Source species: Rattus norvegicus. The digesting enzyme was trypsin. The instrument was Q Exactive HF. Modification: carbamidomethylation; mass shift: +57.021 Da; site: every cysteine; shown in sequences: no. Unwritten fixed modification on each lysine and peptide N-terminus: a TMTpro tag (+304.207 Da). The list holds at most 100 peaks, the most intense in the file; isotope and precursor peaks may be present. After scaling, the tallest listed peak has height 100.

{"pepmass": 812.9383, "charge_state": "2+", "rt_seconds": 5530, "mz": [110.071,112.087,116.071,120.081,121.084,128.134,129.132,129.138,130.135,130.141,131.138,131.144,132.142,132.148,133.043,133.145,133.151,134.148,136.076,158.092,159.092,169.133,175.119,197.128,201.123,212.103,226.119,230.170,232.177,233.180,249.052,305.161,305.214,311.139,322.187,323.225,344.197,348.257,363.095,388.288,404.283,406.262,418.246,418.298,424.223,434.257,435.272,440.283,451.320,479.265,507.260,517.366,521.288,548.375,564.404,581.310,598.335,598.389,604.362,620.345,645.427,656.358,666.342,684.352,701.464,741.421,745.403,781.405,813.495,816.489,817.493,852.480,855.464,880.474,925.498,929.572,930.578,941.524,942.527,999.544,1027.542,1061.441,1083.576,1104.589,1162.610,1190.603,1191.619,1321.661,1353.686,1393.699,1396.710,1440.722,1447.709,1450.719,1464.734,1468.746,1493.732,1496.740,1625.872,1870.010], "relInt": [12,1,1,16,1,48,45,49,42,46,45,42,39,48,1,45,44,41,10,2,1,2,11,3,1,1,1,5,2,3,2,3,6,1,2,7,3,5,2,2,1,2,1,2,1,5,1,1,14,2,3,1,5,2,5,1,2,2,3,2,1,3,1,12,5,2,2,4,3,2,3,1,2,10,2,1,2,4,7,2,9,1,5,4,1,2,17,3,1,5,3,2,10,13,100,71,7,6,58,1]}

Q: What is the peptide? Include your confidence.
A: ESYPVFYLFR 99%

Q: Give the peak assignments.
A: y1 +R (175.12); y2 +F (322.19); y3 +L (435.27); y4 +Y (598.34); y5 +F (745.40); y7 +PV (941.52); y8 +Y (1104.59); y9 +S (1191.62); b1 +E (434.26); b2 +S (521.29); b3 +Y (684.35); b4 +P (781.41); b5 +V (880.47); b6 +F (1027.54); b7 +Y (1190.60); y1-17 (158.09); y2-17 (305.16); y3-17 (418.25); y4-17 (581.31); b3-18 (666.34); a1 (406.26); a3 (656.36); a5 (852.48); a6 (999.54); a7 (1162.61); internal PVF (344.20); internal FYL (424.22); internal YPVF (507.26); internal PVFYL (620.35); imm. R-17 (112.09); imm. F (120.08); imm. Y (136.08); tag ion (305.21); reporter (128.13); reporter (129.13); reporter (129.14); reporter (130.14); reporter (130.14); reporter (131.14); reporter (131.14); reporter (132.14); reporter (132.15); reporter (133.15); reporter (133.15); reporter (134.15); imm. F iso1 (121.08)

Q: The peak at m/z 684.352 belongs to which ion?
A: m/z 684.352, ion b3, the first 3 residues (ESY), charge 1+.